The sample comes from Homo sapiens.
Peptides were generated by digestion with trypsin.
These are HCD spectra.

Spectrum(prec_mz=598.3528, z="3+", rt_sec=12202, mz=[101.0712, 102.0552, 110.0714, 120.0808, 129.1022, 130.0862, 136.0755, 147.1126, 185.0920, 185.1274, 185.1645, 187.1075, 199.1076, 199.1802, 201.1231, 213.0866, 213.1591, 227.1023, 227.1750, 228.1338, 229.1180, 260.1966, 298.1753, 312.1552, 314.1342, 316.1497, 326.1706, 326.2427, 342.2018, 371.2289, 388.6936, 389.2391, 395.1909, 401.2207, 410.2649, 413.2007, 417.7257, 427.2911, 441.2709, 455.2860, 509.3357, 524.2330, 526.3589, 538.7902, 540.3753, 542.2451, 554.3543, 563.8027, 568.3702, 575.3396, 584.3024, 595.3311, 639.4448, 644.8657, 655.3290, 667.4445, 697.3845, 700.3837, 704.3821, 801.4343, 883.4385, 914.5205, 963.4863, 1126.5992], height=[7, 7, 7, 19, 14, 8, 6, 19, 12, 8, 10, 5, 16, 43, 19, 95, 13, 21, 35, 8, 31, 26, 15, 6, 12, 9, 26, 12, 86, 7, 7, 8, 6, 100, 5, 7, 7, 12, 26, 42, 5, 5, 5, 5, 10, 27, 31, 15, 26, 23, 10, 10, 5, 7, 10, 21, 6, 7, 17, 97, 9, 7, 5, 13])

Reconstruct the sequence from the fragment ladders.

The neutral mass calculated from the precursor m/z 598.3528 and charge 3+ is 1792.037 Da.

y-ion ladder, read starting at the C-terminus, from H2O plus a proton (19.018):
y1 147.1126: +128.0948 = K
y2 260.1966: +113.0840 = L/I
y3 389.2391: +129.0425 = E
y5 575.3396: +186.1005 = a gap (could be S + V, in either order)
y6 704.3821: +129.0425 = E
y7 801.4343: +97.0522 = P
y8 914.5205: +113.0862 = L/I
y10 1126.5992: +212.0787 = a gap (could be D + P, in either order)
What remains between the final y ion and the whole peptide (MH+)? 666.44 = residues not identified by this step

b ladder, starting at 1.007 for a proton, read from the N-terminus:
b2 227.1750: +226.1677 = a gap consistent with L/I + L/I
b3 342.2018: +115.0268 = D
b4 455.2860: +113.0842 = L/I
b5 568.3702: +113.0842 = L/I
b6 667.4445: +99.0743 = V

Reading, N- to C-terminus: <gap 226.1677>DLLV<gap 212.0787>LPE<gap 186.1005>ELK (unresolved stretches are given as masses). Any L could be I.

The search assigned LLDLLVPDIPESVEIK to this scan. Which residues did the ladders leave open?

LL accounts for the 226.1677 gap (calc. 226.168).
PD accounts for the 212.0787 gap (calc. 212.080).
SV accounts for the 186.1005 gap (calc. 186.100).
The peptide's calculated mass is 1792.023 Da.

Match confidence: secure
Assigned peaks: 401.2207 y7++ | 801.4343 y7 | 213.0866 int PD | 342.2018 b3 | 199.1802 a2 | 455.2860 b4 | 227.1750 b2 | 229.1180 int LD | 542.2451 int PESVE | 568.3702 b5 | 441.2709 int DLLV | 260.1966 y2 | 326.1706 int PDI | 575.3396 y5 | 227.1023 int PE | 667.4445 b6 | 147.1126 y1 | 201.1231 int LD-CO | 704.3821 y6 | 199.1076 int PE-CO | 563.8027 y10++ | 129.1022 y1-H2O | 1126.5992 y10 | 213.1591 int LV | 314.1342 int PES | 326.2427 int LLV | 427.2911 a4 | 185.0920 int PD-CO | 185.1645 int LV-CO | 655.3290 int PESVEI | 540.3753 a5 | 316.1497 int ESV | 130.0862 y1-NH3 | 389.2391 y3 | 371.2289 y3-H2O | 413.2007 int PESV | 102.0552 immonium E | 914.5205 y8 | 312.1552 int VPD | 639.4448 a6 | 187.1075 int SV